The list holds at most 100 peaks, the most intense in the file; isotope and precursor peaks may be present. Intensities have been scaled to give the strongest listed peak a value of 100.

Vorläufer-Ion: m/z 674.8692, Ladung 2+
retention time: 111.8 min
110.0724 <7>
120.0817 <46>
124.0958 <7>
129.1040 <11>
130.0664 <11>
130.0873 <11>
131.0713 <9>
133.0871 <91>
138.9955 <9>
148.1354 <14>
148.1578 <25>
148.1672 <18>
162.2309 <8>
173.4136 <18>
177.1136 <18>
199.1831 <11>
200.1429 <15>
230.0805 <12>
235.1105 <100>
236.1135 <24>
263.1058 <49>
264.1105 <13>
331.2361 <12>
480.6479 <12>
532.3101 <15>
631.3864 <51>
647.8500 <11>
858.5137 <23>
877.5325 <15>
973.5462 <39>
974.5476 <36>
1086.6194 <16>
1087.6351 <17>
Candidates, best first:
#1 DFIDNIVNSLAK	99%
Modifications: none | Mass error: +15.1 ppm | Cleavages seen: 6 of 11 | Residues whose order the peaks leave open: D1-F2, N5-I6, N8-S9, L10-K12
Identified fragments: immonium F (120.08) | y1-H2O (129.10) | y1-NH3 (130.09) | y2-H2O (200.14) | internal-DN (230.08) | a2 (235.11) | a2 isotope (236.11) | b2 (263.11) | b2 isotope (264.11) | y3 (331.24) | y5 (532.31) | y6 (631.39) | y8 (858.51) | y9 (973.55) | y9 isotope (974.55) | y10 (1086.62)

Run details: Proteolysis was carried out with trypsin. Which instrument and fragmentation? Orbitrap Fusion and HCD.